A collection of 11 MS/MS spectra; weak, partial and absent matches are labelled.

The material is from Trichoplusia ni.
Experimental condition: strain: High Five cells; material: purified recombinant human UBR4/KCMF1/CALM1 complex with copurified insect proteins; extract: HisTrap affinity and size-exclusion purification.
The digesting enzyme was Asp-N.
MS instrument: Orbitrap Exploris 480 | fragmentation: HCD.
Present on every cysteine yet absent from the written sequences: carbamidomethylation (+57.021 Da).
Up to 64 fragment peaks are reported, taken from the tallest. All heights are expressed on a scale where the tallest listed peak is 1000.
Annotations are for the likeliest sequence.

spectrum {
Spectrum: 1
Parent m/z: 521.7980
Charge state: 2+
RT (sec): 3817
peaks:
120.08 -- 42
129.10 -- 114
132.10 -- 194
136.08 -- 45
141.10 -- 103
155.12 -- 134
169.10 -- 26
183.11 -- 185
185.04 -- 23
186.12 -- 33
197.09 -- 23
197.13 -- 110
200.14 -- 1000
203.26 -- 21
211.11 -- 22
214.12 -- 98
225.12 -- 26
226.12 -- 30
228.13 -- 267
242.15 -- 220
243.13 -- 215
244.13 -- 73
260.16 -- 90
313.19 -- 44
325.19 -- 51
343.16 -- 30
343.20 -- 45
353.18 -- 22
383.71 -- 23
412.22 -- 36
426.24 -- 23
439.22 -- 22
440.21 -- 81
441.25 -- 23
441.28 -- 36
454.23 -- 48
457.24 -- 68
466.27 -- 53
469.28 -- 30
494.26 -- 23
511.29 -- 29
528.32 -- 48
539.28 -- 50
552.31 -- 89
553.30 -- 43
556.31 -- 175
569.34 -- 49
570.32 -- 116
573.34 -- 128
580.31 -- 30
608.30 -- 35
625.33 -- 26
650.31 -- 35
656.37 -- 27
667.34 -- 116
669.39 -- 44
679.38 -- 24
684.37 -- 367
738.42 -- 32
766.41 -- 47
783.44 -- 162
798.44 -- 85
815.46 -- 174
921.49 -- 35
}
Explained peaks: 132.10 y1 +L; 260.16 y2 +Q; 815.46 y7; 228.13 b2 +NI; 343.16 b3 +D; 570.32 b5 +KV; 684.37 b6 +N; 783.44 b7 +V; 242.15 y2-18; 243.13 y2-17; 798.44 y7-17; 211.11 b2-17; 454.23 b4-17; 552.31 b5-18; 553.30 b5-17; 667.34 b6-17; 766.41 b7-17; 383.71 b7-17^2; 200.14 a2; 656.37 a6; 186.12 internal-VN-28; 214.12 internal-VN; 244.13 internal-DK; 313.19 internal-VNV; 343.20 internal-DKV; 441.25 internal-VNVQ; 441.28 internal-KVNV; 457.24 internal-DKVN
Proposed peptides:
1) NIDKVNVQL (confidence 0.99)
Calculated mass: 1041.5819 Da
Error: -0.4 ppm

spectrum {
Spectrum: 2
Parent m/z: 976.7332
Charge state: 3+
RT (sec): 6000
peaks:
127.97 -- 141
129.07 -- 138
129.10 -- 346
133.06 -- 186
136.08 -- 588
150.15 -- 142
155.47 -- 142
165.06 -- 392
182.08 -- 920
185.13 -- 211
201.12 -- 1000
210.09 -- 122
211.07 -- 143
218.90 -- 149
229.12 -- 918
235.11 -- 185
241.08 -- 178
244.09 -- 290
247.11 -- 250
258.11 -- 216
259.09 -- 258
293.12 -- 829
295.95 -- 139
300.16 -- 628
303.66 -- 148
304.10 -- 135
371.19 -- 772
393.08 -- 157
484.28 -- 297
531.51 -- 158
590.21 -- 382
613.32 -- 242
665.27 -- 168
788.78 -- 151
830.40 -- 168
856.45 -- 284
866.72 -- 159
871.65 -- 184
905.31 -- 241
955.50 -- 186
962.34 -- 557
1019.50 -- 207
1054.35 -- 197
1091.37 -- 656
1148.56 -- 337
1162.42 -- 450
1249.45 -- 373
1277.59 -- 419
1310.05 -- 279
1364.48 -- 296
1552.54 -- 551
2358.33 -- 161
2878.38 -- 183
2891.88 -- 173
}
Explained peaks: 182.08 y1 +Y; 590.21 y5; 905.31 y8 +EGE; 962.34 y9 +G; 1091.37 y10 +E; 1162.42 y11 +A; 1249.45 y12 +S; 1364.48 y13 +D; 1552.54 y15 +GM; 229.12 b2 +DL; 300.16 b3 +A; 371.19 b4 +A; 484.28 b5 +L; 613.32 b6 +E; 856.45 b8 +KD; 1019.50 b9 +Y; 1148.56 b10 +E; 1277.59 b11 +E; 293.12 y2-18; 201.12 a2; 129.07 internal-GA; 185.13 internal-LA; 241.08 internal-EE-18; 244.09 internal-GEG; 258.11 internal-AEG; 259.09 internal-EE; 304.10 internal-GMD; 136.08 imm(Y)
Proposed peptides:
1) DLAALEKDYEEVGMDSAEGEGEGAEEY with a sodium ion in place of a proton (+21.982 Da); the site is not settled (confidence 0.90)

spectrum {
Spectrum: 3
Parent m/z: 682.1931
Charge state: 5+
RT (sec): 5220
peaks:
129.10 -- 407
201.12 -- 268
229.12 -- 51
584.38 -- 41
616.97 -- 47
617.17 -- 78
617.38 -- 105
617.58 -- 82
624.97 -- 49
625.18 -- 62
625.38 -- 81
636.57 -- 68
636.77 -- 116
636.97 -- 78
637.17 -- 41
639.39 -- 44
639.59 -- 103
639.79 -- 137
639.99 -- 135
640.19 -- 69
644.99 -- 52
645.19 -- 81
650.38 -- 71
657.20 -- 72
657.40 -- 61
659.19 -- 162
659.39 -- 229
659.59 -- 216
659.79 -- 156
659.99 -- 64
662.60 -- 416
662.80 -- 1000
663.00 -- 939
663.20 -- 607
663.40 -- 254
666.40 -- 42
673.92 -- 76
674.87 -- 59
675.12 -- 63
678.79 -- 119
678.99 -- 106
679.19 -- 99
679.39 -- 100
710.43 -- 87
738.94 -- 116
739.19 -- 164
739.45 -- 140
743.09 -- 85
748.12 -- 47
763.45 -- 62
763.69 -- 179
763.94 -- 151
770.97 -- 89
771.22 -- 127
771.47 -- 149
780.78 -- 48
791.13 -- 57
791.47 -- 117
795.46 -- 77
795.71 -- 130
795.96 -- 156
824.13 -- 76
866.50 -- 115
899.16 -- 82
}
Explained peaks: none made
Proposed peptides: unidentified

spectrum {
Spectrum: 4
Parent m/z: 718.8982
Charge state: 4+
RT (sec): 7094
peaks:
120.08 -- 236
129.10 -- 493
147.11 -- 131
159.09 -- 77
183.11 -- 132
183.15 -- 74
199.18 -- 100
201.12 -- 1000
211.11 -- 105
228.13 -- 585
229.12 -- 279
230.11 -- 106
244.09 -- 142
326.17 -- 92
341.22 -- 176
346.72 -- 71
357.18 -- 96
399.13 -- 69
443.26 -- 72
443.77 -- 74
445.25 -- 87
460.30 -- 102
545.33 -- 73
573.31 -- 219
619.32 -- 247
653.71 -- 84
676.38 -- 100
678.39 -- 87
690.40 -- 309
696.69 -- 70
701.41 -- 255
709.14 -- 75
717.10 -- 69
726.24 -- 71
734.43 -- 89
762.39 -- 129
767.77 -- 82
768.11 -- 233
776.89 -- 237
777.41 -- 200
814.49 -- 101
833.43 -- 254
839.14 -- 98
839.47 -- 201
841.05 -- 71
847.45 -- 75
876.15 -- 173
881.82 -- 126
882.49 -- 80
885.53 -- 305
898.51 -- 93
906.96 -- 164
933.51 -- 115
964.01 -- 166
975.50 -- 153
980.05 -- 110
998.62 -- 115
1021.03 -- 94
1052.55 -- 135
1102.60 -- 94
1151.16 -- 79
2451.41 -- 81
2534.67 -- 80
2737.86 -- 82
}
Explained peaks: 445.25 y4; 573.31 y5 +Q; 701.41 y6 +K; 814.49 y7 +L; 885.53 y8 +A; 443.26 y8^2; 998.62 y9 +I; 678.39 y12^2 +DEL; 980.05 y17^2; 653.71 y17^3; 1151.16 y20^2 +TQL; 767.77 y20^3; 839.14 y22^3 +DV; 881.82 y23^3 +Q; 229.12 b2 +DL; 357.18 b3 +Q; 211.11 b2-18; 1021.03 b18-17^2; 201.12 a2; 768.11 y20^3+i; 839.47 y22^3+i
Proposed peptides:
1) DLQDVTQLYKAQLDELIALKQAAQR isolated at M+1 (confidence 0.99)
Calculated mass: 2870.5502 Da

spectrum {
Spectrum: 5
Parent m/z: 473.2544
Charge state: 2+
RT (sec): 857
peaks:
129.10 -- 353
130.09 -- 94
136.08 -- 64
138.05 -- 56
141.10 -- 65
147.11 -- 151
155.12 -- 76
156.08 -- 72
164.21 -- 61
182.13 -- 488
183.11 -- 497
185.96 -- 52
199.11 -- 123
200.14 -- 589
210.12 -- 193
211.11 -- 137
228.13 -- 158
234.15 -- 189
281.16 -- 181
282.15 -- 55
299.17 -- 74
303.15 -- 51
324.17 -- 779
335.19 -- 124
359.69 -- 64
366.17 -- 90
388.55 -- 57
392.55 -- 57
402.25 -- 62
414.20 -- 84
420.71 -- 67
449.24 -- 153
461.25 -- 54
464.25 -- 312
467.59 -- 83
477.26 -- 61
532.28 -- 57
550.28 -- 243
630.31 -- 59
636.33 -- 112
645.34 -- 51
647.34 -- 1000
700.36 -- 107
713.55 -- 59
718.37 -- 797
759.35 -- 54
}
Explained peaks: 147.11 y1 +K; 234.15 y2 +S; 335.19 y3 +T; 449.24 y4 +N; 550.28 y5 +T; 647.34 y6 +P; 324.17 y6^2; 718.37 y7 +A; 359.69 y7^2; 228.13 b2 +QV; 299.17 b3 +A; 129.10 y1-18; 130.09 y1-17; 532.28 y5-18; 630.31 y6-17; 700.36 y7-18; 210.12 b2-18; 211.11 b2-17; 281.16 b3-18; 282.15 b3-17; 200.14 a2; 464.25 prec-18^2; 199.11 internal-PT; 414.20 internal-PTNT
Proposed peptides:
1) QVAPTNTSK (confidence 0.99)
Calculated mass: 944.4927 Da
Error: +1.6 ppm

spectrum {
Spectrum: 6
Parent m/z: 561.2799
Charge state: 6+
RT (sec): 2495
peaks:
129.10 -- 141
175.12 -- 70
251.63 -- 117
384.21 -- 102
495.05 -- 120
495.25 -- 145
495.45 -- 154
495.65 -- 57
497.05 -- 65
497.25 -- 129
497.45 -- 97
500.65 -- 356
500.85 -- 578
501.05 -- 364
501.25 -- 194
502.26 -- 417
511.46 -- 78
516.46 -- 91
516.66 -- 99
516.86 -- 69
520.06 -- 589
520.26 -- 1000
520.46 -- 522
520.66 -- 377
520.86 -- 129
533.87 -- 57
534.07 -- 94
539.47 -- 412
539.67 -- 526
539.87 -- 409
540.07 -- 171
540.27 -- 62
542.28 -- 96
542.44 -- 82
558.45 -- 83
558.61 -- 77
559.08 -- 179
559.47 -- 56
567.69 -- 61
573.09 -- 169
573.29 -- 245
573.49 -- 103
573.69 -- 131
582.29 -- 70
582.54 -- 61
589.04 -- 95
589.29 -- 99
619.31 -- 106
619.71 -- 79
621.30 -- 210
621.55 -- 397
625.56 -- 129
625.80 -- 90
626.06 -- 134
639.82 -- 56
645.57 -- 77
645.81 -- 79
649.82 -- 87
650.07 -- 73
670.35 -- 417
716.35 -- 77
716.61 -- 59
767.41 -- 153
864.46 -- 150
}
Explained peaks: 175.12 y1 +R; 502.26 y4 +PTE; 251.63 y4^2; 670.35 y6 +PA; 767.41 y7 +P; 384.21 y7^2; 864.46 y8 +P; 497.25 y9^2 +E; 558.45 prec-17^6; 558.61 prec-17^6+i
Proposed peptides:
1) DRPRYGGRSSGPESGSWRRGPAEPPPAPTER (confidence 0.60)

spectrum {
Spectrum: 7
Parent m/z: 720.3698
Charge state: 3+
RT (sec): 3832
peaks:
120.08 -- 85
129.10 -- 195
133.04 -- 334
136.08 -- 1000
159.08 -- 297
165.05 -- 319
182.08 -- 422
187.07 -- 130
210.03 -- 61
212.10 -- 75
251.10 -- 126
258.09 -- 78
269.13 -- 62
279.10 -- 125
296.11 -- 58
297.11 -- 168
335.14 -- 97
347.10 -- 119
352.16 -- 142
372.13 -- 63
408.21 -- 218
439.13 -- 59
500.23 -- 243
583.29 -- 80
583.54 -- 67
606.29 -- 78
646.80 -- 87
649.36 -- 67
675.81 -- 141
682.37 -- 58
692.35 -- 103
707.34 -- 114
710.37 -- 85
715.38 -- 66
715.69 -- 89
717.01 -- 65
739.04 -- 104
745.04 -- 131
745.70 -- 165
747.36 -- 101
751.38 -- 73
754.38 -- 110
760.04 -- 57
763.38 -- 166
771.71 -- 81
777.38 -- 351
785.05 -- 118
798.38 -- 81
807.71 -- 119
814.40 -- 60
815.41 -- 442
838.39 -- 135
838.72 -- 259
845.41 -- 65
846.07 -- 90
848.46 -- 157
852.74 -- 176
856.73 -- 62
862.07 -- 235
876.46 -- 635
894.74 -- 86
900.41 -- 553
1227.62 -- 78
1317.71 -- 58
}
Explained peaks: 815.41 y7; 408.21 y7^2; 187.07 b2 +EG; 692.35 b6; 763.38 b7 +A; 876.46 b8 +L; 798.38 y7-17; 1227.62 b12-18; 159.08 a2; 848.46 a8; 269.13 internal-PNG; 372.13 internal-PCN; 500.23 internal-PCNK; 710.37 internal-PCNKPL; 133.04 imm(C(cam)); 136.08 imm(Y)
Proposed peptides:
1) EGSRVYALPNGTVPCNKPLS (confidence 0.90)
Calculated mass: 2158.0841 Da
Error: +1.6 ppm

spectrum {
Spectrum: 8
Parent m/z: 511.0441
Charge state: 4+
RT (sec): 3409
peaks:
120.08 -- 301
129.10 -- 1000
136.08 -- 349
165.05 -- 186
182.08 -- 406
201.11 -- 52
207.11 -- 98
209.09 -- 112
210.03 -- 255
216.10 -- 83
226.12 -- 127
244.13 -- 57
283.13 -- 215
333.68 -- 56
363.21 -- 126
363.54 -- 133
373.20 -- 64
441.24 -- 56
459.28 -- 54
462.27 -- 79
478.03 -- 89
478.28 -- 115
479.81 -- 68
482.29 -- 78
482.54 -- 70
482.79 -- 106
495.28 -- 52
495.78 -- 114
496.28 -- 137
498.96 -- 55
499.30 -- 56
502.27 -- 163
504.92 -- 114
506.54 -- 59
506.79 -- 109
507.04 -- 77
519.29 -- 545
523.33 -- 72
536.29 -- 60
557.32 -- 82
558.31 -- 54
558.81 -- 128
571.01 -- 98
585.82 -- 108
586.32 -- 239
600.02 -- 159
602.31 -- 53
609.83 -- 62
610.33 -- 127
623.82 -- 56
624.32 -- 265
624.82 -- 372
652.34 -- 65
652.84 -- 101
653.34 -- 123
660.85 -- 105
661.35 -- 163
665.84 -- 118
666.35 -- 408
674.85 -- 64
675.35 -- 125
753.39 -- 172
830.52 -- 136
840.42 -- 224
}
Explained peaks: 462.27 y4; 519.29 y5 +G; 333.68 y6^2 +F; 753.39 y7 +S; 840.42 y8 +S; 557.32 y15^3; 600.02 y16^3 +K; 482.29 y17^4 +K; 244.13 b2 +DK; 502.27 y5-17; 226.12 b2-18; 506.54 prec-18^4; 506.79 prec-17^4; 120.08 imm(F); 136.08 imm(Y); 482.54 y17^4+i; 482.79 y17^4+2i; 507.04 prec-17^4+i
Proposed peptides:
1) DKKVLRGYLKSSFGLRSS (confidence 0.90)
Calculated mass: 2040.1480 Da
Error: -0.3 ppm

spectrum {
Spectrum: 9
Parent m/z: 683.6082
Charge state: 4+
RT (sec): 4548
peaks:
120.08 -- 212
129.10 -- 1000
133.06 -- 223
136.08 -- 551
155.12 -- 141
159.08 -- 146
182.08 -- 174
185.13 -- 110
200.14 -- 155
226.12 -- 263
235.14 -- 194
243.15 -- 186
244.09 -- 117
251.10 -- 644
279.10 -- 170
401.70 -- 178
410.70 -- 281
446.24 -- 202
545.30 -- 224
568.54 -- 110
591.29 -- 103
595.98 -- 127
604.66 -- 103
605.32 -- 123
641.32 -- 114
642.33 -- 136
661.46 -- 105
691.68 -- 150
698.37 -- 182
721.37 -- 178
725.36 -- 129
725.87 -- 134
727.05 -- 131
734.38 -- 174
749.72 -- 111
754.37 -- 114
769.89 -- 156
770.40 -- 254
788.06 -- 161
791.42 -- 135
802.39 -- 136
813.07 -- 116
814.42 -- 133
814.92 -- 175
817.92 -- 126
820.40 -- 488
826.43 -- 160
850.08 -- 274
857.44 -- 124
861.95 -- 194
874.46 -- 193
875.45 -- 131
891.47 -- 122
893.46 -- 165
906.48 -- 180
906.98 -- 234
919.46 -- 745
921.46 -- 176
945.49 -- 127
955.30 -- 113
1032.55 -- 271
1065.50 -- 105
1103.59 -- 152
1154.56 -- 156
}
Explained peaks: 545.30 y6; 874.46 y9 +SEI; 945.49 y10 +A; 721.37 y14^2; 814.42 y16^2 +SV; 906.48 y18^2 +LA; 604.66 y18^3; 279.10 b2 +DY; 605.32 b5 +GIR; 820.40 b7 +NT; 410.70 b7^2; 919.46 b8 +V; 1032.55 b9 +L; 1103.59 b10 +A; 893.46 b16^2; 595.98 b16^3; 691.68 b19^3 +ASE; 857.44 b24^3; 770.40 y8-17; 802.39 b7-18; 401.70 b7-18^2; 251.10 a2; 891.47 a8; 159.08 internal-AS; 185.13 internal-LA; 200.14 internal-AK; 243.15 internal-NK; 136.08 imm(Y); 814.92 y16^2+i; 906.98 y18^2+i
Proposed peptides:
1) DYGIRNTVLASVAKCHASEIANKAAA isolated at M+1 (confidence 0.90)
Calculated mass: 2729.3919 Da

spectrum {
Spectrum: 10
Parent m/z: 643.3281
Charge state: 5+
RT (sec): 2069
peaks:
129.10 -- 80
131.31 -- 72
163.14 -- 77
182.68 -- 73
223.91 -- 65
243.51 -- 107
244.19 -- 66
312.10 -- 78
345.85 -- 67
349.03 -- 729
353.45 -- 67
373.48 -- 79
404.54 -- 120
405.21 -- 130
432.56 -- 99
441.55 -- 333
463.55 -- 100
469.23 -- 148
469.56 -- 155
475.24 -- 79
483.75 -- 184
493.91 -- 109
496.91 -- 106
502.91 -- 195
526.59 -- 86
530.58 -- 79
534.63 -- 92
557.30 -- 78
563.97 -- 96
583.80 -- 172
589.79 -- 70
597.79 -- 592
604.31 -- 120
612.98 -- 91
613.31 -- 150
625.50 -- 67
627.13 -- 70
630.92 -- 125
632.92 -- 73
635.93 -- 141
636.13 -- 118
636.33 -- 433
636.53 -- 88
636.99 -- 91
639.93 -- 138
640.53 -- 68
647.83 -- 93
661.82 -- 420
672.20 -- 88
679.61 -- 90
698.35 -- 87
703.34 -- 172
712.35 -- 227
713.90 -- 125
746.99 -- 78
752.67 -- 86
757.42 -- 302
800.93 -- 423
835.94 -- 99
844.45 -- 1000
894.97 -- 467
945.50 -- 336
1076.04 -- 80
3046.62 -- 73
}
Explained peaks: 713.90 y12^2; 757.42 y13^2 +S; 800.93 y14^2 +S; 844.45 y15^2 +S; 894.97 y16^2 +T; 945.50 y17^2 +T; 483.75 b8^2; 597.79 b10^2 +PM; 661.82 b11^2 +Q; 441.55 b11^3; 712.35 b12^2 +T; 475.24 b12^3; 835.94 y15-17^2; 703.34 b12-18^2
Proposed peptides:
1) DVRSQRHSPMQTTSSSMNERKKGRPPTL isolated at M+1 (confidence 0.90)
Calculated mass: 3210.6098 Da

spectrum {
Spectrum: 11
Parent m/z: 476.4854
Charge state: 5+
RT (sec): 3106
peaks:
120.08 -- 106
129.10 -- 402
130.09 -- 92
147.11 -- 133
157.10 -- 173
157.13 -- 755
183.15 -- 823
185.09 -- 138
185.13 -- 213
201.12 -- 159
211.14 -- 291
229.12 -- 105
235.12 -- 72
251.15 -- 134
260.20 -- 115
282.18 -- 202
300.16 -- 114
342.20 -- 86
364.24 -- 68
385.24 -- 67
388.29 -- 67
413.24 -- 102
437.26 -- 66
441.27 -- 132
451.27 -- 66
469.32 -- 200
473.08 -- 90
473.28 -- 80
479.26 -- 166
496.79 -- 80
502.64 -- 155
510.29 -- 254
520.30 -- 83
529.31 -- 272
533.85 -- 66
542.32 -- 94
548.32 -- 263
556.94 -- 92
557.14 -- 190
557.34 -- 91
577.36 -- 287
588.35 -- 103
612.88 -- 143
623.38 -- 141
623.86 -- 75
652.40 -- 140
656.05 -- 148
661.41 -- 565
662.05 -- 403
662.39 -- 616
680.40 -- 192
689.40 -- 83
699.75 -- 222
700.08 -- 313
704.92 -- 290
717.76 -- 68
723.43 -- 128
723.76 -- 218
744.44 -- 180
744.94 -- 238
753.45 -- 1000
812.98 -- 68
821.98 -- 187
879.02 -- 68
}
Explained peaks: 147.11 y1 +K; 260.20 y2 +L; 388.29 y3 +K; 469.32 y7^2; 533.85 y8^2 +E; 577.36 y9^2 +S; 385.24 y9^3; 612.88 y10^2 +A; 661.41 y11^2 +P; 441.27 y11^3; 704.92 y12^2 +S; 753.45 y13^2 +P; 502.64 y13^3; 821.98 y14^2 +H; 548.32 y14^3; 662.05 y17^3 +DLL; 699.75 y18^3 +I; 723.43 y19^3 +A; 211.14 b2 +PL; 282.18 b3 +A; 510.29 b5 +ID; 623.38 b6 +L; 437.26 b8^2 +LH; 529.31 b10^2 +PS; 129.10 y1-18; 130.09 y1-17; 652.40 y11-18^2; 744.44 y13-18^2; 812.98 y14-18^2; 520.30 b10-18^2; 183.15 a2; 473.08 prec-17^5; 157.10 internal-PS-28; 157.13 internal-LA-28; 185.09 internal-PS; 185.13 internal-LA; 201.12 internal-ID-28; 229.12 internal-ID; 235.12 internal-HP; 251.15 internal-LH; 300.16 internal-AID; 342.20 internal-IDL; 364.24 internal-LLH; 413.24 internal-LAID; 479.26 internal-DLLH; 473.28 prec-17^5+i; 662.39 y17^3+i; 700.08 y18^3+i; 723.76 y19^3+i; 744.94 y13-18^2+i
Proposed peptides:
1) PLAIDLLHPSPASEKRKHKLK (confidence 0.99)
Calculated mass: 2377.3958 Da
Error: -2.2 ppm